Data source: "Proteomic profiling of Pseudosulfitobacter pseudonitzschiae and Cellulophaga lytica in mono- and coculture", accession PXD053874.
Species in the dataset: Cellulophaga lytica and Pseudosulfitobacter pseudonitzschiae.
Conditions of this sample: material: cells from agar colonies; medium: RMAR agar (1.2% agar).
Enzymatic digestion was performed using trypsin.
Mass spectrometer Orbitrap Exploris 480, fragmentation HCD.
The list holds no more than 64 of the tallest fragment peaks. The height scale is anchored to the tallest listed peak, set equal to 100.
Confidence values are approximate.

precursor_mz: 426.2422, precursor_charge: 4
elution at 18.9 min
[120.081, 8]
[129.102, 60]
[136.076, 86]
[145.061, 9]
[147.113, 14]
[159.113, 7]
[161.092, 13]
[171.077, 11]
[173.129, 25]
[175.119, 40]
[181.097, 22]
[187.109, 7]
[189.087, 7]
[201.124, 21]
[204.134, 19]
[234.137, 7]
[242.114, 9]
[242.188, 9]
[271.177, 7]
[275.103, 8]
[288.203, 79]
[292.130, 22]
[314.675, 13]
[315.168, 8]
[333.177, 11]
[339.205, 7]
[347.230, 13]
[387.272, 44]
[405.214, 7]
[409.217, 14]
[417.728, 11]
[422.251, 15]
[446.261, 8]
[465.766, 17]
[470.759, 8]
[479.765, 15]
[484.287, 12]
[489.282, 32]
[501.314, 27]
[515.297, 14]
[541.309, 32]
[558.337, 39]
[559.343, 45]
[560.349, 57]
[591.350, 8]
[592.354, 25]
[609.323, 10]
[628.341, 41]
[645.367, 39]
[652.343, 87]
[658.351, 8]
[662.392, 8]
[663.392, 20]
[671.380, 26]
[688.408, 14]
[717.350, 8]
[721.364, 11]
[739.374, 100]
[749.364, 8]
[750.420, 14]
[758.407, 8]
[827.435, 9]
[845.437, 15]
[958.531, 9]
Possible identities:
1) IKDGKDTISVSGNVLR 0.98
Mods: none; Bonds covered: 9 of 15; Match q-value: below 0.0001; From protein: Isocitrate dehydrogenase [NADP] (Celly_0015, F0RFA8); Observed mass: 1700.940 Da; Stretches of unproven order: I1-K2, D3-T7, I8-S9
Labelled peaks:
* 175.119 = y1
* 242.188 = b2
* 271.177 = y2-NH3
* 288.203 = y2
* 314.675 = y6-NH3++
* 339.205 = b3-H2O
* 387.272 = y3
* 470.759 = b9-H2O++
* 479.765 = b9++
* 484.287 = y4-NH3
* 501.314 = y4
* 541.309 = y5-NH3
* 558.337 = y5
* 628.341 = y6-NH3
* 645.367 = y6
* 658.351 = b13++
* 758.407 = b7
* 958.531 = b9